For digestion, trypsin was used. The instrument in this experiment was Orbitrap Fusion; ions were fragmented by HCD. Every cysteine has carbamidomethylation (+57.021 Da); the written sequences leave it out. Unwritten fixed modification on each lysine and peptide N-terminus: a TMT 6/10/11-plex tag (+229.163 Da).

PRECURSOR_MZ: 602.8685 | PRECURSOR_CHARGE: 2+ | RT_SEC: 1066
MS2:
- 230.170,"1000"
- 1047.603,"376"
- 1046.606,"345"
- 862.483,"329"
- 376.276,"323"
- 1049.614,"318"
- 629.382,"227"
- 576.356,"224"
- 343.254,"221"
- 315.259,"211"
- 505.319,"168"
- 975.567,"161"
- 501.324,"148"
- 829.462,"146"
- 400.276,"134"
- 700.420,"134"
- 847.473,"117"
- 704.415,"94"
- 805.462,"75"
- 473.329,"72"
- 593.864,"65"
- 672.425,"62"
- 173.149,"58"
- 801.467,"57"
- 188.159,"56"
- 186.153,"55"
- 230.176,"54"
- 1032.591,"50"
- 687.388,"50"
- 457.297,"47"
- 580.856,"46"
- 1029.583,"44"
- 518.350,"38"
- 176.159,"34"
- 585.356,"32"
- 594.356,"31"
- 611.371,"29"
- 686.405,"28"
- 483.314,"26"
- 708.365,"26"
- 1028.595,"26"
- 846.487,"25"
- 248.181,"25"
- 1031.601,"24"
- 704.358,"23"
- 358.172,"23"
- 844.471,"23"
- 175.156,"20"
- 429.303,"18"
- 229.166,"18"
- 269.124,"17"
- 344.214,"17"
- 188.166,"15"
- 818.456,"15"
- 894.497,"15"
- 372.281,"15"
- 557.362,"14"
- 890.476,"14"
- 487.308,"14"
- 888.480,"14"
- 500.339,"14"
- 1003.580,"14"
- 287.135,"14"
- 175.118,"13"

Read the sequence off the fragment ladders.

At charge 2+, a precursor m/z of 602.8685 gives a neutral mass of 1203.722 Da.

Series: y; read from: C-terminus; start: water plus a proton (19.018):
y1 376.276: +357.258 = K(+229.16)
y2 505.319: +129.043 = E
y3 576.356: +71.037 = A
y4 704.415: +128.059 = Q
y5 805.462: +101.047 = T
y6 862.483: +57.021 = G
Last y ion to whole peptide (MH+): 342.25 = L/I with the terminal +229.16

b ions read from the N-terminal end; the starting point is a proton (1.007):
b1 343.254: +342.247 = L/I with the terminal +229.16
b2 400.276: +57.022 = G
b3 501.324: +101.048 = T
b4 629.382: +128.058 = Q
b5 700.420: +71.038 = A
b6 829.462: +129.042 = E
From the end of the b ladder to the whole peptide (MH+, less water): 357.26 = K(+229.16)

With a calculated mass of 1203.723 Da, LGTQAEK is the matched peptide. Caveat: nothing in these steps tells L from I.

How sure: confident, 99%
Ion assignments:
* 230.17 = whole tag
* 269.12 = internal GTQ-H2O
* 287.14 = internal GTQ
* 315.26 = a1
* 343.25 = b1
* 358.17 = internal GTQA
* 372.28 = a2
* 376.28 = y1
* 400.28 = b2
* 473.33 = a3
* 483.31 = b3-H2O
* 487.31 = y2-H2O
* 501.32 = b3
* 505.32 = y2
* 576.36 = y3
* 593.86 = p-H2O²⁺
* 594.36 = p-NH3²⁺
* 611.37 = b4-H2O
* 629.38 = b4
* 672.43 = a5
* 686.41 = y4-H2O
* 687.39 = y4-NH3
* 700.42 = b5
* 704.42 = y4
* 801.47 = a6
* 805.46 = y5
* 829.46 = b6
* 844.47 = y6-H2O
* 862.48 = y6